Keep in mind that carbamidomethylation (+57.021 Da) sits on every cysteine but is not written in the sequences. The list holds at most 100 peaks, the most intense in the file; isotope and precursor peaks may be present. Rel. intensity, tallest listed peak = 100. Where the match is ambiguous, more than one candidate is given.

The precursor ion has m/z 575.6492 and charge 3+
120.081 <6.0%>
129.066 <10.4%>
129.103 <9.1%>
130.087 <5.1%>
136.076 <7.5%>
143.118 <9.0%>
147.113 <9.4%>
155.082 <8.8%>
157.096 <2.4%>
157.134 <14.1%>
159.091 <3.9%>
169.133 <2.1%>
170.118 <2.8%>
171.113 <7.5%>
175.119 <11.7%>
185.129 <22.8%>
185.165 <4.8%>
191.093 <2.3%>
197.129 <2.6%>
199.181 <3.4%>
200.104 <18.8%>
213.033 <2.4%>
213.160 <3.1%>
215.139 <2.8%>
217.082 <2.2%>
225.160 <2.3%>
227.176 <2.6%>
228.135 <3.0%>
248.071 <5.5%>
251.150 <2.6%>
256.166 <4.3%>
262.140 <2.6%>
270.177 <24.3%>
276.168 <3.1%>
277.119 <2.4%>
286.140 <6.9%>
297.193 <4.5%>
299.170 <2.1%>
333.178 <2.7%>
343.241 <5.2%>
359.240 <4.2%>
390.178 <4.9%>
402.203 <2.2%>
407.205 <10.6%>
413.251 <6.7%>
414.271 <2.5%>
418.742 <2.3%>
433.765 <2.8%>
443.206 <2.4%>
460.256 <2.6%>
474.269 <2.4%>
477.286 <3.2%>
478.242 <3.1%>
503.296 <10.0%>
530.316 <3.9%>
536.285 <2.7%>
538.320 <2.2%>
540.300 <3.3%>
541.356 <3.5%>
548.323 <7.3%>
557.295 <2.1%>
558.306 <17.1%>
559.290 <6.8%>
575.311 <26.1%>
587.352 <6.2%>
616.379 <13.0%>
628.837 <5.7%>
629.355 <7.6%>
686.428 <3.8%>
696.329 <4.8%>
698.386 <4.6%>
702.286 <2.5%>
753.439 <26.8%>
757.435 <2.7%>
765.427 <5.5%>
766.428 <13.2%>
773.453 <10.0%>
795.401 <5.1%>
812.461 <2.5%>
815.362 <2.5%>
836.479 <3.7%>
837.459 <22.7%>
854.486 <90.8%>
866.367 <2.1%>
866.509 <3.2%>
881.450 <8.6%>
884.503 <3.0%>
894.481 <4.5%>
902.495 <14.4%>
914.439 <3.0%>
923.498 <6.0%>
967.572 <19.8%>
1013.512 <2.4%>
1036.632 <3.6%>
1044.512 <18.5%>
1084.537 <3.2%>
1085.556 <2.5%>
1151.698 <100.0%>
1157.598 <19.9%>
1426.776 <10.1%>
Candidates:
1) AGAVGLVLYDHSGAAPVK | near certain
Bonds covered: 10 of 17 | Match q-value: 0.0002 | Species: Streptomyces rimosus
Peak annotations: 129.066 is b2, 129.103 is y1-H2O, 130.087 is y1-NH3, 136.076 is Imm-Y, 147.113 is y1, 200.104 is b3, 299.170 is b4, 414.271 is y4, 628.837 is y12^2+, 766.428 is y8, 881.450 is y9, 1044.512 is y10, 1157.598 is y11, 1426.776 is y14

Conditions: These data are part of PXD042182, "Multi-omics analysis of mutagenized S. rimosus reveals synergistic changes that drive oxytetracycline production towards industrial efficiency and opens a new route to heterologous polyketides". The sample is from Streptomyces rimosus subsp. rimosus. The sample: material: cells. The protein sample was treated with trypsin for digestion. Spectra from Q Exactive HF. Where isotope peaks gave a fragment's charge, it was converted to its singly charged m/z.